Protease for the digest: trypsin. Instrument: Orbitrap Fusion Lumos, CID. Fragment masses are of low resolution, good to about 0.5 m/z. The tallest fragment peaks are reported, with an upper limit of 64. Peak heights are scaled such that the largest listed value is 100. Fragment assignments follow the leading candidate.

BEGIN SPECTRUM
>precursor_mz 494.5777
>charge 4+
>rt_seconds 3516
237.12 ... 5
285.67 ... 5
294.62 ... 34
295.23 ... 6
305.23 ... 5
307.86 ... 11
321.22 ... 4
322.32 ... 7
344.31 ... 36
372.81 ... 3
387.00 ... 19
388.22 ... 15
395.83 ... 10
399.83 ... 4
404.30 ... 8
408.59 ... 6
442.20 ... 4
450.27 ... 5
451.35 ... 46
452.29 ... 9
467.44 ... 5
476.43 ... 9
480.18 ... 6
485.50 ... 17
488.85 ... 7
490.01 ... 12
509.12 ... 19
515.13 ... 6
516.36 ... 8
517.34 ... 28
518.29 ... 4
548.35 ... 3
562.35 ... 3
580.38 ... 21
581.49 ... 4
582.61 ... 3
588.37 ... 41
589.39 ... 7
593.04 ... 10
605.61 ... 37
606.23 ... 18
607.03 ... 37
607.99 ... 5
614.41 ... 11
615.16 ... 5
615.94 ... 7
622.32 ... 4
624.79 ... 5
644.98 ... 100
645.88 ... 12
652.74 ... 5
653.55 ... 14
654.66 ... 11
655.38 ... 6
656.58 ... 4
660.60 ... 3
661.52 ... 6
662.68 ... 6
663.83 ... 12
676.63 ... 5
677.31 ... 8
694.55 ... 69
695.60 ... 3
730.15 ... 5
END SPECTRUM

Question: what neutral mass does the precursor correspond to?
The calculation (m/z − 1.00728) × 4 returns 1974.282 Da.

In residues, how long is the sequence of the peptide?
The peptide is 9 residues long.

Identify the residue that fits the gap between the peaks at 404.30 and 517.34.
They sit 113.04 apart, and that matches leucine or isoleucine (L/I) (residue mass 113.08).

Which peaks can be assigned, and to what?
y1+ +K[TMTpro] = 451.35; y2+ +H = 588.37; y2++ = 294.62; y3++ +V = 344.31; b1+ +[TMTpro]-V = 404.30; b2+ +I = 517.34; b3+ +P = 614.41; b5++ +LK[TMTpro] = 580.38; b6++ +E = 644.98; b7++ +V = 694.55; b8+++ +H = 509.12; y1+ 13C = 452.29; b2+ 13C = 518.29; y2+ 13C = 589.39

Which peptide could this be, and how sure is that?
[TMTpro]-VIPLK[TMTpro]EVHK[TMTpro]
Chance of being right: 99%

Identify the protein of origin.
Pleckstrin homology domain-containing family A member 1 (PLEKHA1, Q9HB21), residues 234 to 242.

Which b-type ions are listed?
b1, b2, b3, b5, b6, b7 and b8.